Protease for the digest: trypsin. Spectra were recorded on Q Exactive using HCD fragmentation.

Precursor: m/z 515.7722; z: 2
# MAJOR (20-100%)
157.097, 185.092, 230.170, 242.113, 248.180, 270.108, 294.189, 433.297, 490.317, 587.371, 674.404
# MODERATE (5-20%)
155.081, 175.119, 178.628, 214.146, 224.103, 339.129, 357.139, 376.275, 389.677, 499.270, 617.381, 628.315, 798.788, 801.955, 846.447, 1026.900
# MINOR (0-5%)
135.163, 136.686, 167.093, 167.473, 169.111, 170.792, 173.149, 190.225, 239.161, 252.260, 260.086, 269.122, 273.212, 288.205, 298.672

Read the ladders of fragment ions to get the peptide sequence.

The neutral mass of the precursor (m/z 515.7722, 2+) is 1029.530 Da.

Starting from water plus a proton (19.018), the y series reads from the C-terminus:
y1 376.275: +357.257 = K(+229.16)
y2 433.297: +57.022 = G
y3 490.317: +57.020 = G
y4 587.371: +97.054 = P
y5 674.404: +87.033 = S
y7 846.447: +172.043 = a gap (could be D + G, in either order)
From the end of the y ladder to the whole peptide (MH+): 184.09 = a gap (could be P + S, in either order)

Take a proton (1.007) as the start and read the b series from the N-terminus:
b2 185.092: +184.085 = a gap (could be P + S, in either order)
b3 242.113: +57.021 = G
b4 357.139: +115.026 = D

Combined: {184.085}GDSPGGK[TMT6plex]. These steps give only the mass of each gap.

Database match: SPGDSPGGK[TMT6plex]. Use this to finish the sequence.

Gap 184.085 -> SP (184.085)
Calculated mass 1029.529 Da; observed 1029.530 Da.

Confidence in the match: 99%
What each peak is: int. PG at 155.081, a2 at 157.097, b2 at 185.092, b3-H2O at 224.103, cleaved tag at 230.170, b3 at 242.113, int. GDS at 260.086, int. PGD at 270.108, y4(2+) at 294.189, b4-H2O at 339.129, b4 at 357.139, y1 at 376.275, y2 at 433.297, y3 at 490.317, y4 at 587.371, y5 at 674.404, y7 at 846.447